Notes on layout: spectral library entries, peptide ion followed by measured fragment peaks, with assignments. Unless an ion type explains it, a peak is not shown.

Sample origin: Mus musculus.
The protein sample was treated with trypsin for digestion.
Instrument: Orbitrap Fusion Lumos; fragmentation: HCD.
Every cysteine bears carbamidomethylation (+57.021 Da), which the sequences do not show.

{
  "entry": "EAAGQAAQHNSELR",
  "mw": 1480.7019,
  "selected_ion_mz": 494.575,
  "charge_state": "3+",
  "mz_array": [129.0651,173.0914,175.1182,183.0758,186.0864,254.1130,257.1241,288.2024,311.1337,328.1608,378.1935,433.2166,433.7122,477.7413,504.2756,513.2604,568.7787,597.2847,605.7996,618.3207,641.3188,755.3813,883.4422,954.4773],
  "intensity_array": [215,373,338,308,288,373,411,570,196,286,439,255,360,528,215,999,659,470,432,654,365,921,289,308],
  "annotation": ["internal AG","a2+","y1+","b2-H2O+","internal GQ","b3-H2O+","internal AGQ","y2+","b4-H2O+","internal AAGQ","y6++","y7-H2O++","y7-NH3++","y8++","y4+","y9++","y10-NH3++","y11-NH3++","y11++","y5+","y12++","y6+","y7+","y8+"]
}
Estimated confidence: near certain

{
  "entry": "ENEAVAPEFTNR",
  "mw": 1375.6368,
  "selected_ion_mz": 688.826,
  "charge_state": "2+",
  "mz_array": [175.1179,226.0809,244.0918,355.1248,426.1620,763.3733,834.4116,933.4792,1004.5183],
  "intensity_array": [203,229,129,300,324,983,999,343,215],
  "annotation": ["y1+","b2-H2O+","b2+","b3-H2O+","b4-H2O+","y6+","y7+","y8+","y9+"]
}
Estimated confidence: near certain

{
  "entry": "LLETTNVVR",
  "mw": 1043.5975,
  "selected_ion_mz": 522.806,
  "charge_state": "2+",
  "mz_array": [175.1180,199.1792,227.1744,588.3484,689.3937,800.4225,818.4370,931.5210],
  "intensity_array": [204,616,237,144,443,220,999,151],
  "annotation": ["y1+","a2+","b2+","y5+","y6+","y7-H2O+","y7+","y8+"]
}
Estimated confidence: near certain

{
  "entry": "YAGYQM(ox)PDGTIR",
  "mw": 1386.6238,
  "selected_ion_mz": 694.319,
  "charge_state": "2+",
  "mz_array": [136.0751,175.1180,207.1124,235.1071,292.1286,349.1516,446.2722,458.2198,658.3525,805.3906,869.4470,933.4476,1089.5330,1153.5353],
  "intensity_array": [389,173,270,223,331,112,291,110,999,275,201,174,168,135],
  "annotation": ["imm(Y)","y1+","a2+","b2+","b3+","internal GYQ","y4+","y8-H2O++","y6+","y7+","y8-CH4SO+","y8+","y10-CH4SO+","y10+"]
}
Estimated confidence: near certain

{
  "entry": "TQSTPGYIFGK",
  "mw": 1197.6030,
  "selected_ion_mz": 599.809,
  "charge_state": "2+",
  "mz_array": [120.0800,129.1014,147.1119,230.1127,299.1342,318.1436,351.2017,391.2164,464.2862,781.4263,882.4742,969.5051],
  "intensity_array": [693,207,139,676,121,140,340,118,135,999,186,657],
  "annotation": ["imm(F)","y1-H2O+","y1+","b2+","b3-H2O+","internal PGY","y3+","y7++","y4+","y7+","y8+","y9+"]
}
Estimated confidence: near certain

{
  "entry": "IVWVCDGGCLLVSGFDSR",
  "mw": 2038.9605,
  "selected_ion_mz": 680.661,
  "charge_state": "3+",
  "mz_array": [120.0803,159.0911,175.1185,185.1642,187.1074,213.1588,262.1503,399.2388,498.3068,581.2689,658.3332,668.3007,767.3690,880.4515,887.4091,1047.4384,1160.5188],
  "intensity_array": [70,108,67,165,97,116,403,93,78,313,94,999,700,219,82,204,103],
  "annotation": ["imm(F)","imm(W)","y1+","a2+","internal VS","b2+","y2+","b3+","b4+","y5+","b5+","y6+","y7+","y8+","b8+","b9+","b10+"]
}
Estimated confidence: near certain